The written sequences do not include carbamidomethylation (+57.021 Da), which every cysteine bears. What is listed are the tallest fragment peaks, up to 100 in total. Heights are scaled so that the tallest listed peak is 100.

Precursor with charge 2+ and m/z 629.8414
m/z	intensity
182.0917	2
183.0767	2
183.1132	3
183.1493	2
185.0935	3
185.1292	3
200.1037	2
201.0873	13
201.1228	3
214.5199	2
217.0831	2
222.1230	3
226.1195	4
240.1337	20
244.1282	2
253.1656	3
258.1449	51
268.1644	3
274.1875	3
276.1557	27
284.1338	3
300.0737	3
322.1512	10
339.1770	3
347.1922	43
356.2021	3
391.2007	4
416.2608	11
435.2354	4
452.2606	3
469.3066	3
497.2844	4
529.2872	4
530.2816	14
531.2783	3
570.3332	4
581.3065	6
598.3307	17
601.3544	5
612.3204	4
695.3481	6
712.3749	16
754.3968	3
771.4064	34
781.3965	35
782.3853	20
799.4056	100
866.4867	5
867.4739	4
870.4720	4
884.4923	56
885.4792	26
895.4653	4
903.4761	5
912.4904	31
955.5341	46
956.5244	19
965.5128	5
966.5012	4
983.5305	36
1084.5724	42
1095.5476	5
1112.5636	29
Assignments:
- y2+, 276.16
- y3+, 347.19
- y8+, 903.48
- b2+, 200.10
- b3+, 356.20
- b5+, 598.33
- b6+, 712.37
- b7+, 799.41
- b8+, 912.49
- b9+, 983.53
- b10+, 1112.56
- y2-H2O+, 258.14
- y5-NH3+, 530.28
- b2-H2O+, 182.09
- b2-NH3+, 183.08
- b3-NH3+, 339.18
- b4-NH3+, 452.26
- b5-NH3+, 581.31
- b6-NH3+, 695.35
- b7-H2O+, 781.40
- b7-NH3+, 782.39
- b7-H2O++, 391.20
- b8-NH3+, 895.47
- b9-H2O+, 965.51
- b9-NH3+, 966.50
- b10-NH3+, 1095.55
- a5+, 570.33
- a7+, 771.41
- a8+, 884.49
- a9+, 955.53
- a10+, 1084.57
- int(SI-H2O), 183.11
- int(IA), 185.13
- int(AE), 201.09
- int(SI), 201.12
ID: QARLENSIAEK (firm, 99%)
PTMs: none
Theoretical neutral mass: 1257.6677 Da
Source protein: Uncharacterized protein (LMXM_04_0050, E9AJY9)
Protein positions: 466-476
Taxon: Leishmania mexicana

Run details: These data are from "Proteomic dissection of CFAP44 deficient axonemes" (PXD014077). The sample under study is from Leishmania mexicana MHOM/GT/2001/U1103. Enzyme: trypsin. Spectra from Q Exactive, fragmentation method HCD.